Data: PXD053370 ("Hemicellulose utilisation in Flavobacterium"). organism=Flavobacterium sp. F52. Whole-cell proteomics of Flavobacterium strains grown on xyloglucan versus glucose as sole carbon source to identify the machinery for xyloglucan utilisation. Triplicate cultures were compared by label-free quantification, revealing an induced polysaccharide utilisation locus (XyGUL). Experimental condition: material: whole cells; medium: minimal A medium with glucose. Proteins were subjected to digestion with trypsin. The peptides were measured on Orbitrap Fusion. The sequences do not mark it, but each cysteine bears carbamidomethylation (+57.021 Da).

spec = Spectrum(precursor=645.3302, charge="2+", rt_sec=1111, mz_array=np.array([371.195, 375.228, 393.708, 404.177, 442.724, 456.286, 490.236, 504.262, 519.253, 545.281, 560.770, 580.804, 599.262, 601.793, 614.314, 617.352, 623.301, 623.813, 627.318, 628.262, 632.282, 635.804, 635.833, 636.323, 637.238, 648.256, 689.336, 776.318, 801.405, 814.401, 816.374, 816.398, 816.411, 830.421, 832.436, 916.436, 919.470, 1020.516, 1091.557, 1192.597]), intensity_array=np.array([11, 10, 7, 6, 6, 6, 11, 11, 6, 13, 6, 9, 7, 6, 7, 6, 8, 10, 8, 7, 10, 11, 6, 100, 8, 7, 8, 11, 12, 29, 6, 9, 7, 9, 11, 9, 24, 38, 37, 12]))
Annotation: 371.195 [b4+]; 375.228 [y3+]; 404.177 [internal-TSSQ]; 504.262 [y4+]; 617.352 [y5+]; 636.323 [p-H2O++]; 832.436 [y7+]; 919.470 [y8+]; 1020.516 [y9+]; 1091.557 [y10+]; 1192.597 [y11+]
Peptide candidates:
- PTATSSQLEIDK (prob. 99%)
Monoisotopic mass: 1288.6511 Da
Bond coverage: 8 of 11
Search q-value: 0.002
Residues whose order the peaks leave open: S6-Q7, I10-K12